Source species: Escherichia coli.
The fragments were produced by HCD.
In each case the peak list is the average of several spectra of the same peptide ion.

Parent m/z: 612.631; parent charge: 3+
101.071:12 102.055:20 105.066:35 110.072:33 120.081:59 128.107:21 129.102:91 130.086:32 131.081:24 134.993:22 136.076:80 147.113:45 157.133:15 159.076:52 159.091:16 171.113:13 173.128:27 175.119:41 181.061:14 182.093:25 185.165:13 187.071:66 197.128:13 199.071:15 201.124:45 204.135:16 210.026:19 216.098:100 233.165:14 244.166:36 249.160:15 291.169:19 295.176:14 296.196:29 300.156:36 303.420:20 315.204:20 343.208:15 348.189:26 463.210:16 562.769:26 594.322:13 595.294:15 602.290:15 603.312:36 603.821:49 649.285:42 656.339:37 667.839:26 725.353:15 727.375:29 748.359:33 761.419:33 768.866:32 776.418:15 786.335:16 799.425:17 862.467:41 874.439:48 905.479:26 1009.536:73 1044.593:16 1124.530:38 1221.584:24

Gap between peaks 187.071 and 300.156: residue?
It works out to 113.085, which fits leucine or isoleucine (L/I) (residue mass 113.084).

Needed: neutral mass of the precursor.
The neutral mass is 1834.871 Da, from (m/z − 1.00728) × 3.

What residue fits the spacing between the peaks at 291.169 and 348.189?
The difference is 57.020, which corresponds to glycine (G), residue mass 57.021.

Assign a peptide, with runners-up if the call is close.
DALSDLPPLQHGEDGSGK
Posterior probability: 0.99

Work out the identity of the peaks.
101.071 is Q immonium | 102.055 is E immonium | 110.072 is H immonium | 129.102 is y1-H2O | 130.086 is y1-NH3 | 147.113 is y1 | 159.076 is a2 | 187.071 is b2 | 204.135 is y2 | 291.169 is y3 | 300.156 is b3 | 348.189 is y4 | 463.210 is y5 | 562.769 is y11++ | 602.290 is y12-H2O++ | 649.285 is y7 | 667.839 is y13++ | 725.353 is y14++ | 768.866 is y15++ | 786.335 is y8 | 1124.530 is y11 | 1221.584 is y12

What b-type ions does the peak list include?
b2 and b3.

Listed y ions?
y1, y2, y3, y4, y5, y7, y8, y11, y12, y13, y14 and y15.

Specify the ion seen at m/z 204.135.
Peak m/z 204.135 -> y2: the last 2 residues (GK), charge 1+.